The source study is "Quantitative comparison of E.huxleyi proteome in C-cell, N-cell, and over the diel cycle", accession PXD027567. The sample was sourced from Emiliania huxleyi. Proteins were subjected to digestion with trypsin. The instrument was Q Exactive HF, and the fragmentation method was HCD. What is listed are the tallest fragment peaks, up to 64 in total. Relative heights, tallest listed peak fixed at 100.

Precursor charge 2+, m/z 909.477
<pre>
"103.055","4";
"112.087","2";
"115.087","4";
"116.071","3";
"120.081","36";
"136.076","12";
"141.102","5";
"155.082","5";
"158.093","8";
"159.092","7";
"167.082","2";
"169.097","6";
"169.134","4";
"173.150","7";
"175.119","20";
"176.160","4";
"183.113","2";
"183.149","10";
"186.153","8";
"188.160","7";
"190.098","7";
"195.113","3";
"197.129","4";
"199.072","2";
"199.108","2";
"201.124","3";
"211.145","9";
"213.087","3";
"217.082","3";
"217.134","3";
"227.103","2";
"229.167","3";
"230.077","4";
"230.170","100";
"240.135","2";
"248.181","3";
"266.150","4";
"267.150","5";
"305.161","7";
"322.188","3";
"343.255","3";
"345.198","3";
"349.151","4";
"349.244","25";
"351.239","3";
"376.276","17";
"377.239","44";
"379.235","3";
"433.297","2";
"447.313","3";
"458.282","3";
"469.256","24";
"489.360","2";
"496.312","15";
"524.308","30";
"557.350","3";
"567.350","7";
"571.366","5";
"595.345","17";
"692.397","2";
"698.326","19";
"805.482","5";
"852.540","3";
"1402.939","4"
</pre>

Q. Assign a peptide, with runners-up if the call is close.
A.
  [TMT6plex]-FFAPLVTDGGDFFR (prob. 99%)

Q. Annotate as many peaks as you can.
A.
| m/z | ion |
|---|---|
| 175.119 | y1 |
| 322.188 | y2 |
| 469.256 | y3 |
| 698.326 | y6 |
| 377.239 | b1 |
| 524.308 | b2 |
| 595.345 | b3 |
| 692.397 | b4 |
| 805.482 | b5 |
| 158.093 | y1-NH3 |
| 305.161 | y2-NH3 |
| 349.244 | a1 |
| 496.312 | a2 |
| 567.350 | a3 |
| 141.102 | internal AP-CO |
| 169.097 | internal AP |
| 183.113 | internal VT-H2O |
| 183.149 | internal PL-CO |
| 199.072 | internal TD-H2O |
| 201.124 | internal VT |
| 211.145 | internal PL |
| 217.082 | internal TD |
| 230.077 | internal DGG |
| 112.087 | immonium R-NH3 |
| 120.081 | immonium F |
| 230.170 | intact tag |

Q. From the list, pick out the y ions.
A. y1, y2, y3 and y6.

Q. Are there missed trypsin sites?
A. None.

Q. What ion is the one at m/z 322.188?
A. The annotation at m/z 322.188 is y2, which stands for the last 2 residues (FR), charge 1+.